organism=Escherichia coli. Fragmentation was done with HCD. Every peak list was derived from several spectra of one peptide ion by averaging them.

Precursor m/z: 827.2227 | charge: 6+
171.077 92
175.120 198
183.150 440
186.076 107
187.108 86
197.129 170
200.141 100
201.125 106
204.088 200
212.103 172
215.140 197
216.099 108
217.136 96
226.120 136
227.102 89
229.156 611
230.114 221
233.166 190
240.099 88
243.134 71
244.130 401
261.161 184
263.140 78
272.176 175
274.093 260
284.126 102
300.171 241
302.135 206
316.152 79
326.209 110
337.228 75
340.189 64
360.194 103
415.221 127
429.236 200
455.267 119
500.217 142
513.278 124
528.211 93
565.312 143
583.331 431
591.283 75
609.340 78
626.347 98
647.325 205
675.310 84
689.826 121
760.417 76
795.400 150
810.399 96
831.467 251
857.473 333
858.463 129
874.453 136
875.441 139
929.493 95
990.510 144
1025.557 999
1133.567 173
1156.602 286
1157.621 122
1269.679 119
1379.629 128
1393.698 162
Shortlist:
- Q[Gln->pyro-Glu]SPDINQGVDRADPLEQGAGDQGLM[Oxidation]FGYATNETDVLMPAPITYAHR | low
Peak assignments: 1025.56 -> y9, 857.47 -> y7, 1156.60 -> y10, 647.33 -> y5, 429.24 -> y7++, 175.12 -> y1, 795.40 -> b15++, 858.46 -> y7 iso1, 1379.63 -> b13, 513.28 -> y9++, 1157.62 -> y10 iso1, 1269.68 -> y11, 284.13 -> internal ADP, 626.35 -> y11-H2O++, 171.08 -> a2, 316.15 -> internal TDV, 760.42 -> y6, 340.19 -> internal PLE